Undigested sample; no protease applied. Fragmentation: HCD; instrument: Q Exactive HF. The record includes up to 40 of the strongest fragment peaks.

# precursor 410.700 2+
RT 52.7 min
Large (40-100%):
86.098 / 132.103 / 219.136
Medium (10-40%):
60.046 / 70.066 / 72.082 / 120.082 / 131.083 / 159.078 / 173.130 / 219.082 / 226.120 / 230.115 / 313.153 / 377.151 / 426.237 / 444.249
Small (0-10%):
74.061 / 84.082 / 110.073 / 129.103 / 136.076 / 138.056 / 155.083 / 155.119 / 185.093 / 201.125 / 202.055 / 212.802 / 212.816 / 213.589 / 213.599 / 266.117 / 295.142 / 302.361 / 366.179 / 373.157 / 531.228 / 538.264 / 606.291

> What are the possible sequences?
SAAM[Oxidation]PGASL (0.99)

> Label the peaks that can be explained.
60.05 a1
70.07 imm(P)
86.10 imm(L/I)
131.08 a2
132.10 y1
155.08 PG internal
159.08 b2
201.13 y2-H2O
219.08 AM[Oxidation] internal
219.14 y2
226.12 PGA internal
230.12 b3
313.15 b4-CH4SO
373.16 AM[Oxidation]PG internal
377.15 b4
426.24 y5-H2O
444.25 y5
531.23 b6
538.26 b7-CH4SO

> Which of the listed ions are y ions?
y1, y2 and y5.

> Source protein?
Beta-1,4-galactosyltransferase 1 (B4GALT1, P15291), residues 11 to 19.

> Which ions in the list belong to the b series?
b2, b3, b4 and b6.

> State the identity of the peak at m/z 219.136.
That's y2 at m/z 219.136, in other words the last 2 residues (SL), charge 1+.